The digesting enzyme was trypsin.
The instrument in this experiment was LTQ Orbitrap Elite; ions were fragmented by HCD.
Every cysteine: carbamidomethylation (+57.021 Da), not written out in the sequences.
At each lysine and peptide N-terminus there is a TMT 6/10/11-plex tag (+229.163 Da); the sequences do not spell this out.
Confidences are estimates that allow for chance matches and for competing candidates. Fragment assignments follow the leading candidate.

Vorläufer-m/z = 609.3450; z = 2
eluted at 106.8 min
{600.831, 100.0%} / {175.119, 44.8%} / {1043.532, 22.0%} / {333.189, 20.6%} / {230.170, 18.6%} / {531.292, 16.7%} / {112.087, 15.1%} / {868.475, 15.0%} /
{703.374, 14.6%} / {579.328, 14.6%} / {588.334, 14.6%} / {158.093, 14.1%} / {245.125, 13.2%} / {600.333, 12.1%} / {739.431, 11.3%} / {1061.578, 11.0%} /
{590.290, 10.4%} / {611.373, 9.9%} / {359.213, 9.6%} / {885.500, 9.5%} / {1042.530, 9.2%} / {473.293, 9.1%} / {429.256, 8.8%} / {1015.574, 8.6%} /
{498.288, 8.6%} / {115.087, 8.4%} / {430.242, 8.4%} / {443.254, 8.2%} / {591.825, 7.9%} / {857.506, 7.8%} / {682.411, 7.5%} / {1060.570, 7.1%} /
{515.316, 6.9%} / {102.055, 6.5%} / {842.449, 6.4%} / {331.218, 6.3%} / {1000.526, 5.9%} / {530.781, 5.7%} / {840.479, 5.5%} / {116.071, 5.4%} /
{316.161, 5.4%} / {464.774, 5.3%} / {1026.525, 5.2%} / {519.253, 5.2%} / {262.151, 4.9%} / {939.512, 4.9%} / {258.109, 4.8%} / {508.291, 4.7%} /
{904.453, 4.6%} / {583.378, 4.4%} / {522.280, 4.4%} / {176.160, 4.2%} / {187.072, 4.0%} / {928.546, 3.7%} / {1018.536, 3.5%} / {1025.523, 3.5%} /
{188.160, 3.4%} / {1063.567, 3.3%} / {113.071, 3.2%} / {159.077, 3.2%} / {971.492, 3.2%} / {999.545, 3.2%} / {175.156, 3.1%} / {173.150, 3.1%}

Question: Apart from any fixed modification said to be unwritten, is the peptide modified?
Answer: The answer is no.

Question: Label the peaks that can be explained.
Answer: 102.055 immonium E, 112.087 immonium R-NH3, 158.093 y1-NH3, 159.077 int(AS), 175.119 y1, 187.072 int(GE), 230.170 tag ion, 245.125 y2-NH3, 258.109 int(AGE), 262.151 y2, 316.161 y3-NH3, 331.218 a1, 333.189 y3, 359.213 b1, 430.242 y8++, 443.254 b6++, 498.288 b2-NH3, 515.316 b2, 519.253 y5, 590.290 y6, 600.333 parent-H2O++, 600.831 parent-NH3++, 611.373 b3-NH3, 682.411 b4-NH3, 703.374 y7, 739.431 b5-NH3, 842.449 y8-NH3, 857.506 a6, 868.475 b6-NH3, 885.500 b6, 939.512 b7-NH3

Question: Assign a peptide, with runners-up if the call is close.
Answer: ERIAGEASR (firm)

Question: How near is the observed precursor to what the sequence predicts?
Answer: The m/z calculates to 609.3436, so the error is +2.3 ppm.